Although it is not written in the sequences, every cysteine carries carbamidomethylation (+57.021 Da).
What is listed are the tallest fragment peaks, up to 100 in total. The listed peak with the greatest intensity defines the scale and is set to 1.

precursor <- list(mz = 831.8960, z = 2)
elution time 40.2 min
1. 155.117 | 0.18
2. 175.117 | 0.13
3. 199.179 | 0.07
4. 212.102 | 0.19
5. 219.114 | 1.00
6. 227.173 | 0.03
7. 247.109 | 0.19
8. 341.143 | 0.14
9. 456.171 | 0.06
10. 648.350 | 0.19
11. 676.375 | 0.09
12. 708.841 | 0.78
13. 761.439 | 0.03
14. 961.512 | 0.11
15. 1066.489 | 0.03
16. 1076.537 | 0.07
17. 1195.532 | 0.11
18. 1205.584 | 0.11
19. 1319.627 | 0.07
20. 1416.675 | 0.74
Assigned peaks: {"648.350": "y6", "761.439": "y7 +I", "961.512": "y9 +AE", "1076.537": "y10 +D", "1205.584": "y11 +E", "1319.627": "y12 +N", "1416.675": "y13 +P", "708.841": "y13++", "247.109": "b2 +M(ox)V", "219.114": "a2", "212.102": "int. PN", "341.143": "int. PNE", "456.171": "int. PNED"}
ID: M(ox)VPNEDAEISAEITK
Chance of being right: 99%
PTMs: oxidation on M1; Elemental formula: C69H115N17O28S; Calculated mass: 1661.7818 Da; Error: -2.6 ppm; Share of listed intensity explained: 85%; Cleavages seen: 7 of 14; Order taken from the database: M1-V2, A7-E8, S10-K15

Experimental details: Sample conditions: organism: Homo sapiens; material: dental calculus (archaeological); extract: SP3 protein extraction, trypsin digest. The digestion used trypsin. Mass spectrometer used: Q Exactive.